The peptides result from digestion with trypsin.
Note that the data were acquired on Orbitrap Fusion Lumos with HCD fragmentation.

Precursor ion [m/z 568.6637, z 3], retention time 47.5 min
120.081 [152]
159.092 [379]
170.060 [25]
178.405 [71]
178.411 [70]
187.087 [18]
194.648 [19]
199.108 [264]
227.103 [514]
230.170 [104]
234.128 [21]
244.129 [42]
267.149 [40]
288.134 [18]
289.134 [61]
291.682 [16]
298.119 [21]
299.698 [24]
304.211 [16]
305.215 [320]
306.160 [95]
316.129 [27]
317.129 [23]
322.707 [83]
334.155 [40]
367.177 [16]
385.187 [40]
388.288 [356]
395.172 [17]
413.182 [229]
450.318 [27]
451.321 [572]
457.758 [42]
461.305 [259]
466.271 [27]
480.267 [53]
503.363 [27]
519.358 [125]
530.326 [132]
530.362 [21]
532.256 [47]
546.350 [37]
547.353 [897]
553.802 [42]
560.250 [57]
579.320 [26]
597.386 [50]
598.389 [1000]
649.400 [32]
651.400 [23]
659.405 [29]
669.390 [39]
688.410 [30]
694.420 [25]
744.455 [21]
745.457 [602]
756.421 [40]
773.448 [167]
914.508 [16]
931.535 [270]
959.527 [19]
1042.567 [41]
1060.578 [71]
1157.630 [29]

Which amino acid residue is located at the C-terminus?
It is lysine (K).

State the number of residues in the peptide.
Its length is 8 residues.

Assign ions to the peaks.
y1	451.321
y2	598.389
y2 2+	299.698
y3	745.457
y4	931.535
y4 2+	466.271
y5	1060.578
y6	1157.630
y6 2+	579.320
b2	547.353
b3 2+	322.707
b4	773.448
b5	959.527
b5 2+	480.267
b6 2+	553.802
y4-NH3	914.508
y4-NH3 2+	457.758
y5-H2O	1042.567
b2-NH3	530.326
b4-NH3	756.421
a2	519.358
internal PE-CO	199.108
internal PE	227.103
internal EW-CO	288.134
internal EW-H2O	298.119
internal WF-CO	306.160
internal EW	316.129
internal WF	334.155
internal PEW-H2O	395.172
internal PEW	413.182
internal K[TMTpro]P	530.362
internal PEWF	560.250
internal K[TMTpro]PE	659.405
immonium F	120.081
immonium W	159.092
intact tag	305.215

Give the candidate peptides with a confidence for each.
NK[TMTpro]PEWFFK[TMTpro] (99%)

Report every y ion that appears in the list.
y1, y2, y3, y4, y5 and y6.

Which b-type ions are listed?
b2, b3, b4, b5 and b6.